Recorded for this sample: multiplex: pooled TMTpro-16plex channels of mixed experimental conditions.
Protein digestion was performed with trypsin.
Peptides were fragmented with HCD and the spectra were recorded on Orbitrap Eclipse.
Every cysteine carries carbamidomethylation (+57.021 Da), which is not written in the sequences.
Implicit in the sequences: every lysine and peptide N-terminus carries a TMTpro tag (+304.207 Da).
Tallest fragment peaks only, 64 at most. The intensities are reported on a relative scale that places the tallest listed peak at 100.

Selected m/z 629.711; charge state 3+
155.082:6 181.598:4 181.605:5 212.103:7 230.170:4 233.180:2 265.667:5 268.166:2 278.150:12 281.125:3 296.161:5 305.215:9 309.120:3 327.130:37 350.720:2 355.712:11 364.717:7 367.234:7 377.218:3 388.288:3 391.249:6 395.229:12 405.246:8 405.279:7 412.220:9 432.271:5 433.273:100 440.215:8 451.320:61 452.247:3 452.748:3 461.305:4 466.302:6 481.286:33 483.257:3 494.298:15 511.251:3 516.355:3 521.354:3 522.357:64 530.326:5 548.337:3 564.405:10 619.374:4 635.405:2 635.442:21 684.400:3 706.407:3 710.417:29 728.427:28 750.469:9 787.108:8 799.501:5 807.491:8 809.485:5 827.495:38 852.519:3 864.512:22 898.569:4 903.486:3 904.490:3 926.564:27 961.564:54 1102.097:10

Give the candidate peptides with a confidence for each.
  QPPTVVPGGDLAK	99%

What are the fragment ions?
451.320	y1
522.357	y2
635.442	y3
750.469	y4
807.491	y5
864.512	y6
961.564	y7
481.286	y7 2+
433.273	b1
530.326	b2
728.427	b4
827.495	b5
926.564	b6
710.417	b4-H2O
809.485	b5-H2O
405.279	a1
799.501	a5
898.569	a6
155.082	internal PG
212.103	internal PGG
278.150	internal PPT-H2O
296.161	internal PPT
327.130	internal PGGD
395.229	internal PPTV
440.215	internal PGGDL
494.298	internal PPTVV
511.251	internal PGGDLA
305.215	intact tag

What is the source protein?
Tubulin alpha-1A chain (Tuba1a, P68369), residues 358 to 370; number of other genes with the same peptide: 6.